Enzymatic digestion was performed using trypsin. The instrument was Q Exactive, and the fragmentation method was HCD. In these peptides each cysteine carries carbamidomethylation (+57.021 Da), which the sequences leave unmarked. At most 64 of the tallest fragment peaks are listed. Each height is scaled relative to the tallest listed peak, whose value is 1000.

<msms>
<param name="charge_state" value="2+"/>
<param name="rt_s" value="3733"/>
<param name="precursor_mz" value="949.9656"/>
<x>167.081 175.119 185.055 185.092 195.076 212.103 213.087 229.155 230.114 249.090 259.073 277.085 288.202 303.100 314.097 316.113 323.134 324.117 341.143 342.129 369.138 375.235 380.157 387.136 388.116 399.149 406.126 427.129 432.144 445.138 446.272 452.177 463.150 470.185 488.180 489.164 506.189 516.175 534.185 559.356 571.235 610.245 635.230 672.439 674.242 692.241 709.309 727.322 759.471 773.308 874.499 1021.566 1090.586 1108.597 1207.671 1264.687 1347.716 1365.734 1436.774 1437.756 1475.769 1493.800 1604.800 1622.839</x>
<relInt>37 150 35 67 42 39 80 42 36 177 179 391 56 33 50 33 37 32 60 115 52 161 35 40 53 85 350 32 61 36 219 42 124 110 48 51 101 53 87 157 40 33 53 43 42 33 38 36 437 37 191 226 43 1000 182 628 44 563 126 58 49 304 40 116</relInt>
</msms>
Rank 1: M[Oxidation]EEGATGVSFDSLLASLR (secure)
PTMs: oxidation on M1
Theoretical neutral mass: 1897.9091 Da
Intensity explained: 87%
Bonds covered: 16 of 17
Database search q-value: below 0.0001
Stretches of unproven order: M1-E2
Annotated peaks: 175.119 y1; 288.202 y2; 375.235 y3; 446.272 y4; 559.356 y5; 672.439 y6; 759.471 y7; 874.499 y8; 1021.566 y9; 1108.597 y10; 1207.671 y11; 1264.687 y12; 1365.734 y13; 1436.774 y14; 1493.800 y15; 1622.839 y16; 277.085 b2; 406.126 b3; 463.150 b4; 534.185 b5; 635.230 b6; 1090.586 y10-H2O; 1347.716 y13-H2O; 213.087 b2-CH4SO; 259.073 b2-H2O; 342.129 b3-CH4SO; 388.116 b3-H2O; 399.149 b4-CH4SO; 445.138 b4-H2O; 470.185 b5-CH4SO; 516.175 b5-H2O; 571.235 b6-CH4SO; 674.242 b7-H2O; 727.322 b8-CH4SO; 773.308 b8-H2O; 249.090 a2; 506.189 a5; 212.103 internal GAT-H2O; 230.114 internal GAT; 316.113 internal EEG